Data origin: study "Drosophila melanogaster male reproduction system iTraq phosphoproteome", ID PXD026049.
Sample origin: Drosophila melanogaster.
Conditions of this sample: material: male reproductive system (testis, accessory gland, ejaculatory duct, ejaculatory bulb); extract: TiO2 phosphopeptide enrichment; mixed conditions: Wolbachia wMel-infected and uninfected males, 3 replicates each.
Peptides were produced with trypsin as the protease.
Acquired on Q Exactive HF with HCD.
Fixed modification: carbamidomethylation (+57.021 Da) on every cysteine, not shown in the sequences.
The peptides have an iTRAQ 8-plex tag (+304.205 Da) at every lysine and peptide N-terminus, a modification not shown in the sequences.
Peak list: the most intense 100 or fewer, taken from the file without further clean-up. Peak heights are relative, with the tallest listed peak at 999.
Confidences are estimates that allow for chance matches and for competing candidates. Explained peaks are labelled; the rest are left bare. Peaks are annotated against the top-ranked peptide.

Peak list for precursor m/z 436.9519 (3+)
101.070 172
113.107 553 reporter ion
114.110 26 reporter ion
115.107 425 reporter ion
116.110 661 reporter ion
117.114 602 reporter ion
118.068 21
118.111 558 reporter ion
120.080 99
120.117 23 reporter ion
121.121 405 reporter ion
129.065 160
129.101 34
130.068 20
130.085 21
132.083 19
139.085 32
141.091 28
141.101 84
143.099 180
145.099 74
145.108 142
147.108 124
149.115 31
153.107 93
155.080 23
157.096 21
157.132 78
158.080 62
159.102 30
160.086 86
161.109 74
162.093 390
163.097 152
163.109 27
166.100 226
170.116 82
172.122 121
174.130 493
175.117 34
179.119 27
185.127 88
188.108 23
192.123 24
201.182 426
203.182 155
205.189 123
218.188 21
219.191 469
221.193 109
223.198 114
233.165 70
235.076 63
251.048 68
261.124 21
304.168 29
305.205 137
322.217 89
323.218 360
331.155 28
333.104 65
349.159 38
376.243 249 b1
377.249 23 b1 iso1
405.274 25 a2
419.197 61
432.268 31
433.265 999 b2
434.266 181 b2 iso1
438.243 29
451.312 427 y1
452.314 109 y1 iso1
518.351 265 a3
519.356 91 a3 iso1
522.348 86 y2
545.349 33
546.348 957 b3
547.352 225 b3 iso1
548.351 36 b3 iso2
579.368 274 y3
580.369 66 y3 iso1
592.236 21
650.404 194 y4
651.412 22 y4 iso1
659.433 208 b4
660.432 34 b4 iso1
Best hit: AGIIAGAK, probability 99%
Mods: only the fixed ones | Elemental formula: C45[13C]14H105N15[15N]2O15 | Theoretical neutral mass: 1307.8386 Da | Intensity explained: 56% | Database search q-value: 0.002 | Source protein: Eukaryotic translation elongation factor 2 (eEF2, P13060) | Residues: 43-50 | Precursor neutral mass: 1307.834 Da | Residues whose order the peaks leave open: none